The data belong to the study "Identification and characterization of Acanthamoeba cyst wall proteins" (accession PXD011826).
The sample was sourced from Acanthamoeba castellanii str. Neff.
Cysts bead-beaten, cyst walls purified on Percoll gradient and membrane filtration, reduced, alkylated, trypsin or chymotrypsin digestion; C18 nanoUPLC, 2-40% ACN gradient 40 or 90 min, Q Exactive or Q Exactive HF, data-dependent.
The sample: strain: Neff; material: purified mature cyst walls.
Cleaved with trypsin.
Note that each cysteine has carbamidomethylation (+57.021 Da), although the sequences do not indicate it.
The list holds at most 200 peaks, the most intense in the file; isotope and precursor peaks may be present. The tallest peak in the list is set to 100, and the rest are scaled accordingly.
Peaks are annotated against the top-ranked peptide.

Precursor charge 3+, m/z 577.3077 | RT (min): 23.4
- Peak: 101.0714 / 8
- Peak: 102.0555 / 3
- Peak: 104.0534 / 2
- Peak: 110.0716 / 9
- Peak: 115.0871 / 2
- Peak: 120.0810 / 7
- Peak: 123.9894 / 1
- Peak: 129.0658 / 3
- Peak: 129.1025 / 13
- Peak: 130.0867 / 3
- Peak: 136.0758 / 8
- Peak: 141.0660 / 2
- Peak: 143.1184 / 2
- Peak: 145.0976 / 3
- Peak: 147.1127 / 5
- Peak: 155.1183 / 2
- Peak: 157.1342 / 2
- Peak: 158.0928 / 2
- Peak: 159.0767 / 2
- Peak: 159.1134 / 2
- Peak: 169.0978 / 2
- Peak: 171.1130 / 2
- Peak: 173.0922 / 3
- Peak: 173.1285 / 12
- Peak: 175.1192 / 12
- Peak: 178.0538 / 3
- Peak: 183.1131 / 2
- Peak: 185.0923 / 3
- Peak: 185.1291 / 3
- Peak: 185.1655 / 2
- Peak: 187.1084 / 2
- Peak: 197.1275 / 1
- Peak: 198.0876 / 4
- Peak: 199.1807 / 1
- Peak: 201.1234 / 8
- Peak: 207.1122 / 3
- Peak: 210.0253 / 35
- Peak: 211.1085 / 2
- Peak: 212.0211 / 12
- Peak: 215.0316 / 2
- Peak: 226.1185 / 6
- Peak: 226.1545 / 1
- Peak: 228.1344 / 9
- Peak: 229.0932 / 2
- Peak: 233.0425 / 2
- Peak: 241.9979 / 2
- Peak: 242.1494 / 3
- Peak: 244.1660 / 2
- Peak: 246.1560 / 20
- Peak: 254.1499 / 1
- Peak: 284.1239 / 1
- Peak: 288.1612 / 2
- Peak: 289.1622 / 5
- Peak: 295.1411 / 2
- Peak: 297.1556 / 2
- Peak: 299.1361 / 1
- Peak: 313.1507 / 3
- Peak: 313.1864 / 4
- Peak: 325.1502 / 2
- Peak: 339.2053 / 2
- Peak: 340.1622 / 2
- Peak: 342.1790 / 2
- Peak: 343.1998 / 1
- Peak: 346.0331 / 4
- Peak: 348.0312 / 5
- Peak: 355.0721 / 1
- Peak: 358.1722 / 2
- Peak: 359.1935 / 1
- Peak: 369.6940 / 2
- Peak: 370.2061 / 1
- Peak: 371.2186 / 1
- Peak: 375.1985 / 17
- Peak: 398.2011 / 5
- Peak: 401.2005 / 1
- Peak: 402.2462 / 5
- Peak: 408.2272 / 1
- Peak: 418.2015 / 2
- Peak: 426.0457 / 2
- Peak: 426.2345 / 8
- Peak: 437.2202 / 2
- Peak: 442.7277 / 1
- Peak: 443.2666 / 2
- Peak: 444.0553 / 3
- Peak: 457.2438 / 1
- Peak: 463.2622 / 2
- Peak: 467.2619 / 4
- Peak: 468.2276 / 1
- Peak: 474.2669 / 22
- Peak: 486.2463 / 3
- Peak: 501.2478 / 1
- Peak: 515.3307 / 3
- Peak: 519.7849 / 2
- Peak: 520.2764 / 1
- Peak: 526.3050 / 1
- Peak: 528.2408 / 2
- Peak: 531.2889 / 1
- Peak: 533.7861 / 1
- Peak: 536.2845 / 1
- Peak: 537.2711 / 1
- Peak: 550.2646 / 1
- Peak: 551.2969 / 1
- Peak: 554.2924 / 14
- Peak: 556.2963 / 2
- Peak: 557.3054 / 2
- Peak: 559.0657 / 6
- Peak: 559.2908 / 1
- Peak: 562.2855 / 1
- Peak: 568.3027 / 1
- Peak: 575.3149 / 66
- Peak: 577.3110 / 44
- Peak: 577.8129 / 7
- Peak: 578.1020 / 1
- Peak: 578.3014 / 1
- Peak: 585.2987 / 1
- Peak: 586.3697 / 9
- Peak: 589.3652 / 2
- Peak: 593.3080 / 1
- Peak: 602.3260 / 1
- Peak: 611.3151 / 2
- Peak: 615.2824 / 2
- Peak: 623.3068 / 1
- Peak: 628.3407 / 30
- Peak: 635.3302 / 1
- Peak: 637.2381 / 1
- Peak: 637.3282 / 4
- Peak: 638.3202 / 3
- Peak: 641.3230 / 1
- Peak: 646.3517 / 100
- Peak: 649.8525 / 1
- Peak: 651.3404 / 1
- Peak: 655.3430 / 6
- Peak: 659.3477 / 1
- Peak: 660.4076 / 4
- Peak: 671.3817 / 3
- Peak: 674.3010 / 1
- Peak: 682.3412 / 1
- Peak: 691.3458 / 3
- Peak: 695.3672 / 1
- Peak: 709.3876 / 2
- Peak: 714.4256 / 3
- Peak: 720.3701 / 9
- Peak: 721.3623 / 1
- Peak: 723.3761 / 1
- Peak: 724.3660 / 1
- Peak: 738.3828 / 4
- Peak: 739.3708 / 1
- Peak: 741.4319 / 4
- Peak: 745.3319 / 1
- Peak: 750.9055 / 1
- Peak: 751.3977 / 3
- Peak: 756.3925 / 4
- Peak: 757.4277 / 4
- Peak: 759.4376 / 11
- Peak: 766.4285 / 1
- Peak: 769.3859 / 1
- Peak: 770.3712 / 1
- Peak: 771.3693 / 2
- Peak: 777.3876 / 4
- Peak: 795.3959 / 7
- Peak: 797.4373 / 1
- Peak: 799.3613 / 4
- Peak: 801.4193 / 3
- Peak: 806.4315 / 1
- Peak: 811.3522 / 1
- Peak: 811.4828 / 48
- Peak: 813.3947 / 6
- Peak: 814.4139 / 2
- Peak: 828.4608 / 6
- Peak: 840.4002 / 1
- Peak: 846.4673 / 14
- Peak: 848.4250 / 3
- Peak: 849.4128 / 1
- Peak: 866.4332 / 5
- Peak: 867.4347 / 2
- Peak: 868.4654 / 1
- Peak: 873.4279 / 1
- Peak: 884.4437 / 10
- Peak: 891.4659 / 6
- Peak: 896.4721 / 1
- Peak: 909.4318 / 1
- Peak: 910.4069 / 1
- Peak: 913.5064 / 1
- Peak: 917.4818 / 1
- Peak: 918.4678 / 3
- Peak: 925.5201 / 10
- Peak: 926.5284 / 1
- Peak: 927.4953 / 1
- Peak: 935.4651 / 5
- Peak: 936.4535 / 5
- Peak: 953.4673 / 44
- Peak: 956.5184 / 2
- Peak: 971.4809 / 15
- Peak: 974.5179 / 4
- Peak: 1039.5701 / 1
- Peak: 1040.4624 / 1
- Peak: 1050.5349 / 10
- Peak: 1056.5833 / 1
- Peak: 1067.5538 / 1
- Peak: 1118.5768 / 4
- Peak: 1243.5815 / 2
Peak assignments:
* 101.07 = immonium Q
* 102.06 = immonium E
* 158.09 = y1-17
* 175.12 = y1
* 185.09 = b2
* 246.16 = y2
* 295.14 = b3-18
* 313.15 = b3
* 339.21 = int(PQL)
* 343.20 = int(LQT)
* 358.17 = y3-17
* 370.21 = int(QLQ)
* 375.20 = y3
* 408.23 = b4-18
* 426.23 = b4
* 457.24 = y4-17
* 467.26 = int(PQLQ)
* 474.27 = y4
* 536.28 = b5-18
* 537.27 = b5-17
* 554.29 = b5
* 577.31 = precursor^3
* 637.33 = b6-18
* 638.32 = b6-17
* 655.34 = b6
* 709.39 = y14^2
* 738.38 = b7-18
* 756.39 = b7
* 795.40 = b8-18
* 828.46 = y8-18
* 846.47 = y8
* 866.43 = b9-18
* 867.43 = b9-18 M+1
* 884.44 = b9
* 956.52 = y10-18
* 974.52 = y10
Candidates:
1. SPQLQTTGATIASVEAR, 99%
Molecular formula: C72H124N22O27; Monoisotopic mass: 1728.9006 Da; Precursor mass error: +0.4 ppm; Organism: Acanthamoeba castellanii; Termini: one end was not made by the enzyme